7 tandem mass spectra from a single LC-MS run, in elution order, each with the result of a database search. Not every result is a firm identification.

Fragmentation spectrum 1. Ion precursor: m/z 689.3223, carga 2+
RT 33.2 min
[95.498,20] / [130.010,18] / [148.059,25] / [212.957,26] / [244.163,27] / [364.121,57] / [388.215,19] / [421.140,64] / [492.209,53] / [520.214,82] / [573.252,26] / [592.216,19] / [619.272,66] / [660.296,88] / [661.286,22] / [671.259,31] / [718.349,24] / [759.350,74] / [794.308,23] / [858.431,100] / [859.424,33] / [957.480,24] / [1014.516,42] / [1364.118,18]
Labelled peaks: 492.209 (a5), 520.214 (b5), 573.252 (y5), 619.272 (b6), 660.296 (y6), 718.349 (b7), 759.350 (y7), 858.431 (y8)
Sequences that fit:
1. PSGDYVVSSSHDK (toss-up, 55%)

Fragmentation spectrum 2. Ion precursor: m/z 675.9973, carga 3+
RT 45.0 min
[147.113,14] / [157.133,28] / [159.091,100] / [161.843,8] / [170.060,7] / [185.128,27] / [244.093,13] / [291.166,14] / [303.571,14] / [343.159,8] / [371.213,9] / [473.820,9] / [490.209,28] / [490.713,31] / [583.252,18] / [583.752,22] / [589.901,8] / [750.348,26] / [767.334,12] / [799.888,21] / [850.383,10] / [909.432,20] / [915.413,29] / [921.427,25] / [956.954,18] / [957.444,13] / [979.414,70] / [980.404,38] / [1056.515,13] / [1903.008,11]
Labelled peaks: 147.113 (y1), 157.133 (a2), 185.128 (b2), 291.166 (y3), 343.159 (int. NEV), 750.348 (y13²⁺), 799.888 (y14²⁺), 909.432 (y8), 921.427 (y16²⁺), 956.954 (y17²⁺), 1056.515 (y9)
Sequences that fit:
1. IANEVADEKFC[Propionamide]ETTIGSK (very likely, 90%)

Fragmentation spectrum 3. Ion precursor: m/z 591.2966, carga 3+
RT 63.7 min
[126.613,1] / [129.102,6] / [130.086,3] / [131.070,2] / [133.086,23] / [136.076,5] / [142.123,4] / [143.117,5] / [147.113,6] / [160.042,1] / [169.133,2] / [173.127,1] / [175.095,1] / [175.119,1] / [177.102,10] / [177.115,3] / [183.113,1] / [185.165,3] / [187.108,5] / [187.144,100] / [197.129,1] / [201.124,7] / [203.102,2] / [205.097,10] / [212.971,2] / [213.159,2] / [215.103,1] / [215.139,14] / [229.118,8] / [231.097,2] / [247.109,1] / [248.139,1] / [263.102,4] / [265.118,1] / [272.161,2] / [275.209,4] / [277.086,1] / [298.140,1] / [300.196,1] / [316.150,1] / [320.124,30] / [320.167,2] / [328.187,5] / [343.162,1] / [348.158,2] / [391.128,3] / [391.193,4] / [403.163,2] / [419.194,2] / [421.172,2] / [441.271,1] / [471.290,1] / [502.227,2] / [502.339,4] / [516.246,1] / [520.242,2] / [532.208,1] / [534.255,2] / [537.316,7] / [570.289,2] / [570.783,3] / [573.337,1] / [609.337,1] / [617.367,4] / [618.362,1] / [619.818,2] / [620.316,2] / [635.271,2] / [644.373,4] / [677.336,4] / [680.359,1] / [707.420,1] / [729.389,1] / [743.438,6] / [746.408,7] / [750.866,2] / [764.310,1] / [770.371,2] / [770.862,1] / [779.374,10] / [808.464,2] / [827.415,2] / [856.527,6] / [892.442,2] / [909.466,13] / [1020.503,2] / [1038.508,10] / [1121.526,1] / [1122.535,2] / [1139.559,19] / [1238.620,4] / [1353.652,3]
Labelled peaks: 129.102 (y1-H2O), 130.086 (y1-NH3), 136.076 (Imm-Y), 147.113 (y1), 173.127 (int. VT-CO), 177.102 (int. GF-CO), 183.113 (int. VT-H2O), 187.108 (int. DV-CO), 187.144 (a2), 197.129 (b2-H2O), 201.124 (int. VT), 203.102 (int. TE-CO), 205.097 (int. GF), 215.103 (int. DV), 215.139 (b2), 231.097 (int. TE), 263.102 (int. FD), 272.161 (b3), 275.209 (y2), 298.140 (int. DVT-H2O), 316.150 (int. DVT), 320.124 (int. GFD), 343.162 (int. DNL), 419.194 (int. GFDV), 502.339 (y4), 516.246 (b5-H2O), 534.255 (b5), 570.289 (y9²⁺), 617.367 (y5), 619.818 (y10²⁺), 620.316 (y10²⁺ 13C), 677.336 (y11²⁺), 746.408 (y6), 750.866 (y12²⁺), 770.371 (y13-H2O²⁺), 770.862 (y13-NH3²⁺), 779.374 (y13²⁺), 827.415 (y14-NH3²⁺), 892.442 (y7-NH3), 909.466 (y7), 1020.503 (y8-H2O), 1038.508 (y8), 1122.535 (y9-NH3), 1139.559 (y9), 1238.620 (y10), 1353.652 (y11)
Sequences that fit:
1. TIGFDVTEYEDNLKK (likely, 75%)

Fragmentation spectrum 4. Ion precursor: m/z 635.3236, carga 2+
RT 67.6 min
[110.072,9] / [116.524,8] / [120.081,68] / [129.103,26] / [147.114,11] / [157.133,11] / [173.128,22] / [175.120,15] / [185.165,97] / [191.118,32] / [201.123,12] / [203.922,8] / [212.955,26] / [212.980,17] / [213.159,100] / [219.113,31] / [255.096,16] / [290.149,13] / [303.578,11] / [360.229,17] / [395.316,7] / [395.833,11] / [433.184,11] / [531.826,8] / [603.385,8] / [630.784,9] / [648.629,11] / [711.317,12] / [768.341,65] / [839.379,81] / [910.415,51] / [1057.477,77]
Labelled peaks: 120.081 (Imm-F), 175.120 (y1), 185.165 (a2), 191.118 (int. FA-CO), 213.159 (b2), 219.113 (int. FA), 290.149 (int. FAA), 360.229 (b3), 433.184 (y3-NH3), 711.317 (y5), 768.341 (y6), 839.379 (y7), 910.415 (y8), 1057.477 (y9)
Sequences that fit:
1. IVFAAGNFW[Dioxidation]GR (very likely, 85%)

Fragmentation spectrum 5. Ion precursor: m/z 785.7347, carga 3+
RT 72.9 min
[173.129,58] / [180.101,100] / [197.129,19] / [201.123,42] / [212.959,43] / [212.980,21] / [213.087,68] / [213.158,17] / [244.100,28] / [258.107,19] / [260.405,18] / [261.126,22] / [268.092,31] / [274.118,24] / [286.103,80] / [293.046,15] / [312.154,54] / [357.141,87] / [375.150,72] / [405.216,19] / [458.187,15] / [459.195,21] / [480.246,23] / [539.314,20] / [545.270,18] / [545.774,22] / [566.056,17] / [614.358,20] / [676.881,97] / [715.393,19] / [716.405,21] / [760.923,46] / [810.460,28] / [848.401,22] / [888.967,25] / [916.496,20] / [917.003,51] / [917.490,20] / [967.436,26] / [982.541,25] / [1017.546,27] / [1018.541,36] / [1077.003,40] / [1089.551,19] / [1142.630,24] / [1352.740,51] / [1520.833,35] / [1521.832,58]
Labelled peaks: 173.129 (a2), 201.123 (b2), 676.881 (y12²⁺), 760.923 (y14²⁺), 917.003 (y17²⁺), 1352.740 (y12), 1520.833 (y14), 1521.832 (y14 13C)
Sequences that fit:
1. ISC[Propionamide]M[Oxidation]SKPPAPSPTLPRNLDSR isolated at M+1 (toss-up, 50%)

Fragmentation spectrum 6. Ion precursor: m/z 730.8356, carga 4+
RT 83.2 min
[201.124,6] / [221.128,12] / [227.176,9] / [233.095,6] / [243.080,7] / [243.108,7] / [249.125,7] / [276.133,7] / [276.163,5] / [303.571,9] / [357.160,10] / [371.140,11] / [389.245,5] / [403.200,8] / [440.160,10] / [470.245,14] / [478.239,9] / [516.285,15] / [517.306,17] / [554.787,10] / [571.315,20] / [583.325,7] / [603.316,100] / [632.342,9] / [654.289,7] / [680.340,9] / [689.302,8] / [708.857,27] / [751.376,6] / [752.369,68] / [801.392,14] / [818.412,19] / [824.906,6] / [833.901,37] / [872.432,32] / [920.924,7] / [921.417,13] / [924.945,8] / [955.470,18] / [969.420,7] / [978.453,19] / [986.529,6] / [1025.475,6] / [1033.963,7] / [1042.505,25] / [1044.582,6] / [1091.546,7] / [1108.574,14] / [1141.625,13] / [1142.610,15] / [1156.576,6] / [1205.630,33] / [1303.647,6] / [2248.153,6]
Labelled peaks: 201.124 (int. SL), 233.095 (a2), 243.080 (b2-H2O), 243.108 (int. QN), 276.133 (int. FQ), 276.163 (y2), 371.140 (b3-H2O), 389.245 (y3), 478.239 (y7²⁺), 517.306 (y4), 632.342 (y5), 680.340 (y11²⁺), 708.857 (y12²⁺), 752.369 (y13²⁺), 801.392 (y6-NH3), 818.412 (y6), 824.906 (y14-H2O²⁺), 833.901 (y14²⁺), 920.924 (y15²⁺), 955.470 (y7), 969.420 (y16-NH3²⁺), 1025.475 (y8-NH3), 1042.505 (y8)
Sequences that fit:
1. EMQSLTFQNC[Propionamide]YSGGFLSHWDQLTR isolated at M+1 (very likely, 95%)

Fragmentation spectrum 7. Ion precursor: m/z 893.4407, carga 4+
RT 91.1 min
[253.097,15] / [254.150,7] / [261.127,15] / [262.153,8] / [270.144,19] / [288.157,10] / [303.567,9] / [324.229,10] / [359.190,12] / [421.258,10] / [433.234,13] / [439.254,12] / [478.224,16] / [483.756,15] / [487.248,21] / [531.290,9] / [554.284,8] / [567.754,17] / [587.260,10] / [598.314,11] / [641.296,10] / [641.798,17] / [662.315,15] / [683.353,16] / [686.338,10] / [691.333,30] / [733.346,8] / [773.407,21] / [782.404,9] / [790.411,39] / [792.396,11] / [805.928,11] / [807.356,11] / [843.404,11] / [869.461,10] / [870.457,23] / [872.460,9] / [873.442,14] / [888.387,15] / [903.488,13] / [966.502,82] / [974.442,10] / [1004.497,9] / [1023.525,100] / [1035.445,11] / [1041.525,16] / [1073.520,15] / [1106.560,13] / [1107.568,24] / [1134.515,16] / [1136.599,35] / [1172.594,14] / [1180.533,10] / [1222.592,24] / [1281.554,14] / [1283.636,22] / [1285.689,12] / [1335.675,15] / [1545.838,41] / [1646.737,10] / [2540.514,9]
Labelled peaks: 262.153 (y2), 270.144 (b3-H2O), 288.157 (b3), 324.229 (int. PLL), 359.190 (b4), 439.254 (int. PLLD), 478.224 (y4), 487.248 (b5), 554.284 (y10²⁺), 686.338 (int. PQMMVV), 691.333 (y6), 773.407 (y14²⁺), 790.411 (y7), 843.404 (b8), 903.488 (y8), 974.442 (b9), 1073.520 (b10), 1107.568 (y10), 1172.594 (b11), 1222.592 (y11), 1335.675 (y12), 1545.838 (y14)
Sequences that fit:
1. SSLAQPQMMVVSDVGDMFVPLLDGFLVNVSESR isolated at M+3 (near certain, 99%)

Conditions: The material is from Bos taurus. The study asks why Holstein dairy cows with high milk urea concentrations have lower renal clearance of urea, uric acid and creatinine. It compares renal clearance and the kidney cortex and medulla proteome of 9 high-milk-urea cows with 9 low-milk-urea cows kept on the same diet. Sample details: strain: German Holstein; material: kidney cortex and medulla; medium: total mixed ration, 15% crude protein. Proteolysis: trypsin. Instrument = Q Exactive HF.